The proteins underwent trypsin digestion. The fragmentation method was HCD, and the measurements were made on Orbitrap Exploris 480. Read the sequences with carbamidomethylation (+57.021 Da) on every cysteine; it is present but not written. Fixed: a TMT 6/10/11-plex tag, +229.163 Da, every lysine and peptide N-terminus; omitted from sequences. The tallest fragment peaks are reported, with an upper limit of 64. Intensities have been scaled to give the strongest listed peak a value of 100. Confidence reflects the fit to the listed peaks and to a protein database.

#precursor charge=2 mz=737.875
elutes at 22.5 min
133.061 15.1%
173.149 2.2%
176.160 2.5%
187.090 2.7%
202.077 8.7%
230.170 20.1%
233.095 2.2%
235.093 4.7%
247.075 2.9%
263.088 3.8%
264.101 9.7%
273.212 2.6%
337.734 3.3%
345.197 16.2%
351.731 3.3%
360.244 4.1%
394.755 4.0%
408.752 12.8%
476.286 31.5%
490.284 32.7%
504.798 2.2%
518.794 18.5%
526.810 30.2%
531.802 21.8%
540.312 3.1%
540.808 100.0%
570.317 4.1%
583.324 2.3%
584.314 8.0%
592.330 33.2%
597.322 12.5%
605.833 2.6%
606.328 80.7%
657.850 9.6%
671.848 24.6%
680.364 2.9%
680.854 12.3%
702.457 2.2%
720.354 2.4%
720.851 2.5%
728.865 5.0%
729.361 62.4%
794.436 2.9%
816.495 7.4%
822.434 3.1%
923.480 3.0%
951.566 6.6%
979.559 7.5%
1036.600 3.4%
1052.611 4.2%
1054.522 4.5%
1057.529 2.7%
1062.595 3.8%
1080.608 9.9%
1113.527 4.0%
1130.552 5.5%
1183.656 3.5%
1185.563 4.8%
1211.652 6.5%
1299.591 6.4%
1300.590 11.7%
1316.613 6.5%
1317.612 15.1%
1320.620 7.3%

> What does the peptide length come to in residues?
The peptide has 8 residues.

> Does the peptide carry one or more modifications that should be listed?
Negative.

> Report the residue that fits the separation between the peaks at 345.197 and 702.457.
Observed 357.260, residue mass 357.258, matched to lysine (K) with a TMT 6/10/11-plex tag.

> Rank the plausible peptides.
1) DKNYTMMN (prob. 99%)

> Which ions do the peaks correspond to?
133.06 → y1
230.17 → intact tag
233.10 → int TM
235.09 → int MM-CO
247.08 → y2-NH3
263.09 → int MM
264.10 → y2
345.20 → b1
490.28 → b4++
531.80 → b5-H2O++
540.81 → b5++
597.32 → b6-H2O++
606.33 → b6++
671.85 → b7++
702.46 → b2
728.87 → precursor-H2O++
729.36 → precursor-NH3++
816.50 → b3
951.57 → a4
979.56 → b4
1052.61 → a5
1062.60 → b5-H2O
1080.61 → b5
1113.53 → y7-NH3
1130.55 → y7
1183.66 → a6
1211.65 → b6

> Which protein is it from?
SusC/RagA family TonB-linked outer membrane protein (EU348_04210, A0A411DJ50, Chryseobacterium indologenes), residues 187 to 194.